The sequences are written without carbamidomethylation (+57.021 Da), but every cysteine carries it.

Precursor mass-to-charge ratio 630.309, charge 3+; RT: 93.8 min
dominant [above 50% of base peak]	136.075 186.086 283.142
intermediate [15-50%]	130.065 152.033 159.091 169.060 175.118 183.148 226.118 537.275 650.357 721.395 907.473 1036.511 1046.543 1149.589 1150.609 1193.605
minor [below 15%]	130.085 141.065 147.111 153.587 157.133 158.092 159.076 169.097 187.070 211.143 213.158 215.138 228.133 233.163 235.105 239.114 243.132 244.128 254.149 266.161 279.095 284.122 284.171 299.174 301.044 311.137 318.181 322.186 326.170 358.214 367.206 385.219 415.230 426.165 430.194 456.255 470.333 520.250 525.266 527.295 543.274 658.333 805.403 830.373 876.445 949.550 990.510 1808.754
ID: FYDADKLEWALNTFR
Probability: 0.99
Mods: none
Monoisotopic mass: 1887.9155 Da
Protein match: Radical SAM core domain-containing protein (NITMOv2_1729, A0A0K2GBA0)
Stretches of unproven order: F1-Y2, A4-K6, N12-T13
Marked peaks: 136.075 [Y immonium] | 158.092 [y1-NH3] | 159.076 [int. DA-CO] | 159.091 [W immonium] | 175.118 [y1] | 187.070 [int. DA] | 215.138 [int. LE-CO] | 228.133 [int. LN] | 243.132 [int. LE] | 244.128 [int. DK] | 279.095 [int. YD] | 283.142 [a2] | 311.137 [b2] | 322.186 [y2] | 426.165 [b3] | 430.194 [int. DADK] | 520.250 [y4-NH3] | 537.275 [y4] | 650.357 [y5] | 721.395 [y6] | 907.473 [y7] | 1036.511 [y8] | 1149.589 [y9]
Probable second peptide in the scan: GQIADPIFGLAFMAATHK, 3+, precursor 630.00. Ions: 147.111 [y1] | 186.086 [b2] | 284.171 [y2] | 385.219 [y3] | 456.255 [y4] | 658.333 [y6] | 805.403 [y7] | 1046.543 [y10] | 1193.605 [y11]

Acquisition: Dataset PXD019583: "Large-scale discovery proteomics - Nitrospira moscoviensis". Taxonomy: Nitrospira moscoviensis. Sample details: run type: fraction series; strain: M-1; genome: NZ_CP011801.1; material: cells; medium: NOB mineral salts medium with nitrite; setting: membrane bioreactor, steady state; extract: soluble protein fraction, high pH reversed-phase fractionated; fraction: high pH fraction 8. The peptides result from digestion with trypsin. Mass spectrometer used: Q Exactive.